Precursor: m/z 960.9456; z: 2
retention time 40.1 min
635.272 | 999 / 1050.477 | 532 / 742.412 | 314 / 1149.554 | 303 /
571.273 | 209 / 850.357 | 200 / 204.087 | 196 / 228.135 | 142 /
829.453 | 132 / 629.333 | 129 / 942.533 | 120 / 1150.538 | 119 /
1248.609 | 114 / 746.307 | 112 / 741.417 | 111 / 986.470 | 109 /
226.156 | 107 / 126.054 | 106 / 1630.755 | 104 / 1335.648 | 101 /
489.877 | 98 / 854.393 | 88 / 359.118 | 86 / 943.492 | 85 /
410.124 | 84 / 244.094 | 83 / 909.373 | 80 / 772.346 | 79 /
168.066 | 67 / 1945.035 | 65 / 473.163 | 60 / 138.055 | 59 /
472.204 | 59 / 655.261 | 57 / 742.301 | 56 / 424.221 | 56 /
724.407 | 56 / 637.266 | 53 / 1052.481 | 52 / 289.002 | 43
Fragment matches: 410.124 y3 +M(+15.99)DE | 635.272 y5 +PK | 850.357 y7 +SQ | 1050.477 y9 +SL | 1149.554 y10 +V | 1248.609 y11 +V | 1335.648 y12 +S | 228.135 b2 +IN | 472.204 b4 +ED | 772.346 b7 +NSV | 571.273 y5-CH4SO | 746.307 y6-NH3 | 655.261 b6-H2O | 854.393 b8-NH3 | 226.156 internal-PK | 244.094 internal-NE | 359.118 internal-NED | 473.163 internal-NEDN
Candidates, best first:
- INEDNSVVSLSQPKM(+15.99)DE	99%
Theoretical neutral mass: 1919.8782 Da; Intensity explained: 61%; Cleavages seen: 9 of 16; Organism: Homo sapiens; Measured neutral mass: 1919.877 Da

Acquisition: organism=Homo sapiens. Sample details: strain: C1R.B*07:02; material: B-lymphoblastoid cells; genotype: transfected with HLA-B*07:02; treatment: uninfected; extract: HLA class I peptides immunopurified with W6/32 antibody; fraction: pool 5. Enzyme field: none; sample not digested. Source instrument: Q Exactive.